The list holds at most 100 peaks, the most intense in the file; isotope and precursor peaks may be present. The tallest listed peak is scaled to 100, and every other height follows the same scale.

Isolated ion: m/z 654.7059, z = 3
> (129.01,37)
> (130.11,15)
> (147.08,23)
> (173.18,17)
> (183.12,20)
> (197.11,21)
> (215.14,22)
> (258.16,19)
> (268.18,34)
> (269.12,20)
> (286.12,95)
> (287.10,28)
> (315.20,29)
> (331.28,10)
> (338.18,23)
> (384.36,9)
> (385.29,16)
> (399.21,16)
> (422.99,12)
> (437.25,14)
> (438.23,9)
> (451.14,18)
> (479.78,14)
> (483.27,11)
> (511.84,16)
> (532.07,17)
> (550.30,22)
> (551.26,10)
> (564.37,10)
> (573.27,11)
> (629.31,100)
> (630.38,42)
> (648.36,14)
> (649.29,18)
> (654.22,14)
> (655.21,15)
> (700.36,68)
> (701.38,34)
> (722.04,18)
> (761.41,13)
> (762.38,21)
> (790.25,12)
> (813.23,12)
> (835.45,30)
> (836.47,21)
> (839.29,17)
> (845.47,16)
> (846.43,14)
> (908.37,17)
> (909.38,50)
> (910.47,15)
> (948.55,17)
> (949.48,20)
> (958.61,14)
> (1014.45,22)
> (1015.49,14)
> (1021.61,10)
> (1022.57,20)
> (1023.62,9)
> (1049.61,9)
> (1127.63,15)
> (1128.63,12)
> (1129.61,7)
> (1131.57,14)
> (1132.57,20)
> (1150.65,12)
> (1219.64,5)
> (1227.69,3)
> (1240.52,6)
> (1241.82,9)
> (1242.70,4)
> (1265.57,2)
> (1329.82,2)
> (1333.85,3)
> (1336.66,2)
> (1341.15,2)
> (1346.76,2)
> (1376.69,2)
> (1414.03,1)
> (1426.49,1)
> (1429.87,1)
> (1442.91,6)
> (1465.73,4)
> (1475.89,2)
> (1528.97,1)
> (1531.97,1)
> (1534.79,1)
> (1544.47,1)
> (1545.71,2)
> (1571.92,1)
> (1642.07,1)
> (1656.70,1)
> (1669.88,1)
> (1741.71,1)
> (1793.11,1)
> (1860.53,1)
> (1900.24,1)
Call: DGIVLSHLINSLAPNSIAK, 99%
Monoisotopic mass: 1961.0946 Da
Explained intensity: 51%
Backbone bonds with an ion: 10 of 18
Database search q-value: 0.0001
Source protein: Transgelin (tagln2.L, A0A1L8FCQ5)
Neutral mass: 1961.096 Da
Marked peaks: 147.08: y1, 331.28: y3, 629.31: y6, 315.20: y6²⁺, 700.36: y7, 451.14: y9²⁺, 1014.45: y10, 1127.63: y11, 564.37: y11²⁺, 1240.52: y12, 839.29: y16²⁺, 286.12: b3, 385.29: b4, 835.45: b8, 948.55: b9, 532.07: b10²⁺, 1333.85: b13, 908.37: b18²⁺, 129.01: y1-H2O, 268.18: b3-H2O, 1131.57: b11-H2O, 1132.57: b11-NH3, 258.16: a3, 630.38: y6 isotope, 701.38: y7 isotope, 1015.49: y10 isotope, 1128.63: y11 isotope

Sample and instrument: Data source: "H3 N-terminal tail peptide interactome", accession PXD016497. The specimen is from Xenopus laevis. Conditions of this sample: material: egg extract; extract: biotinylated H3.3 N-terminal tail peptide pull-down, streptavidin beads. Proteins were proteolysed with trypsin. Which instrument and fragmentation? Orbitrap Fusion and HCD. MS2 resolution: low (0.5 m/z tolerance).